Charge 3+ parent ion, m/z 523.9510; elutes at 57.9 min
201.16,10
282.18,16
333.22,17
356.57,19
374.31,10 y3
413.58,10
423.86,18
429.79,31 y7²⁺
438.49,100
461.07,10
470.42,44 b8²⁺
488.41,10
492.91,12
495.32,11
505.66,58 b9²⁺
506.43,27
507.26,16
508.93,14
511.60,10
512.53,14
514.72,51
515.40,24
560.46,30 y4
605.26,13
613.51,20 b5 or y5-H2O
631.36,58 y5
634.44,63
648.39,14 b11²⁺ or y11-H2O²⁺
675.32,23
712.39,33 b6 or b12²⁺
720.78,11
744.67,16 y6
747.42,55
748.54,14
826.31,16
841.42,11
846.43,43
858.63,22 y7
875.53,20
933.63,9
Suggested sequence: QQLQDVNLAWVQK [high]
Elemental formula: C70H112N20O21; Mass error: +0.1 ppm; Share of listed intensity explained: 33%; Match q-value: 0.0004; Order not shown by the fragments: Q1-V6, V11-K13

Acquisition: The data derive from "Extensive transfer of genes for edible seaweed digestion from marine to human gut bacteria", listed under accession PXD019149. Organism(s): Bacteroides thetaiotaomicron. Experimental condition: strain: 3731. Proteolytic enzyme: trypsin. Instrument: LTQ Orbitrap Classic, CID. The fragment scans are low resolution (about ±0.5 m/z).